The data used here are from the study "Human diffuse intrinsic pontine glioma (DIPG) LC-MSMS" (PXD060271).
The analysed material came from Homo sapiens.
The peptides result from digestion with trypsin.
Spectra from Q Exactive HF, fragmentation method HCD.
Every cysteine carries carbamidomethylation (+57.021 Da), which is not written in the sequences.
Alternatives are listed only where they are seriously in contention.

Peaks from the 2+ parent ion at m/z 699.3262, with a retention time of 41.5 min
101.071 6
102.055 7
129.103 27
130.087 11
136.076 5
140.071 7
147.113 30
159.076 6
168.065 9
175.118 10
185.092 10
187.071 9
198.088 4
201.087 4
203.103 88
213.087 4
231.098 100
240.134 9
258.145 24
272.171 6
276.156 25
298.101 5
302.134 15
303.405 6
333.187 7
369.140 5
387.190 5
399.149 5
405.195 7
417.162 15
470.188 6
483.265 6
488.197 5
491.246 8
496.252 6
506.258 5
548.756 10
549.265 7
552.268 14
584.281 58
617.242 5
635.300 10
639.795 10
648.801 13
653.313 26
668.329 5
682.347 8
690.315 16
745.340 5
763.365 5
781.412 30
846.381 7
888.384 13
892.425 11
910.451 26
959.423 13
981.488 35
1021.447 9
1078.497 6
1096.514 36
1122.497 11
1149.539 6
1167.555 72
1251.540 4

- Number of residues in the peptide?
  A total of 12 residues.

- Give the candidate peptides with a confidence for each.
  TEADAEKTFEEK
ID confidence: firm

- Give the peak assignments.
  102.055 → imm(E)
129.103 → y1-H2O
130.087 → y1-NH3
147.113 → y1
159.076 → internal AD-CO
187.071 → internal AD
201.087 → internal EA
203.103 → a2
213.087 → b2-H2O
231.098 → b2
258.145 → y2-H2O
276.156 → y2
302.134 → b3
387.190 → y3-H2O
399.149 → b4-H2O
405.195 → y3
417.162 → b4
470.188 → b5-H2O
488.197 → b5
491.246 → y8 2+
506.258 → internal EKTF
548.756 → y9 2+
552.268 → y4
584.281 → y10 2+
617.242 → b6
635.300 → y5-H2O
639.795 → y11-H2O 2+
648.801 → y11 2+
653.313 → y5
690.315 → prec-H2O 2+
745.340 → b7
781.412 → y6
846.381 → b8
910.451 → y7
981.488 → y8
1078.497 → y9-H2O
1096.514 → y9
1122.497 → b10
1149.539 → y10-H2O
1167.555 → y10
1251.540 → b11

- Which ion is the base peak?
  What appears at m/z 231.098 is b2, namely the first 2 residues (TE), charge 1+.

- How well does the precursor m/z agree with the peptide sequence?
  +1.5 ppm, based on a calculated m/z of 699.3252.